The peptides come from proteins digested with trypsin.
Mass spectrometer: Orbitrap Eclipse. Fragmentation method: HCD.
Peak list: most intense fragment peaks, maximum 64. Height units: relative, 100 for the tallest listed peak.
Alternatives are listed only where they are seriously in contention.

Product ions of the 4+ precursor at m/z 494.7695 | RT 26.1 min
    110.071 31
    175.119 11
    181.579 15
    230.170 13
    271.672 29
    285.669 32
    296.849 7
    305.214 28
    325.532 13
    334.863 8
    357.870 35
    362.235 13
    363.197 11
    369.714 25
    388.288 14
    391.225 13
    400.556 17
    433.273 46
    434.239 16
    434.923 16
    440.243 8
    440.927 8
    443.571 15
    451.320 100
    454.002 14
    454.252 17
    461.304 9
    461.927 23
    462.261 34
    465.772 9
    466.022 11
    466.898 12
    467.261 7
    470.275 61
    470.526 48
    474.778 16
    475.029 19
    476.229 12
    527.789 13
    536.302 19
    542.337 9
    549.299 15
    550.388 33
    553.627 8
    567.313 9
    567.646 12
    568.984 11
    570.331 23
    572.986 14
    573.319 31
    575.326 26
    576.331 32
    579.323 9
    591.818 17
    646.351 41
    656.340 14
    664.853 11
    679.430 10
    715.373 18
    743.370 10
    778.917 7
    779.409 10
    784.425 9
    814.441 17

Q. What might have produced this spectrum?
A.
* [TMTpro]-GVDRRNS[Phospho]QEVK[TMTpro] - 0.99

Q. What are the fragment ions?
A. {"y(1)": 451.320, "y(2)": 550.388, "y(3)": 679.430, "b(1)": 362.235, "b(2)": 461.304, "b(3)": 576.331, "b(5)(3+)": 296.849, "b(6)(3+)": 334.863, "b(9)(3+)": 476.229, "b(7)-H3PO4(2+)": 536.302, "b(9)-H3PO4(2+)": 664.853, "parent-H3PO4(4+)": 470.275, "whole tag": 305.214, "parent-H3PO4(4+) 13C": 470.526}

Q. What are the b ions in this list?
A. b1, b2, b3, b5, b6 and b9.

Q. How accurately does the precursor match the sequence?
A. The theoretical value, m/z 494.7697, yields a relative error of -0.4 ppm.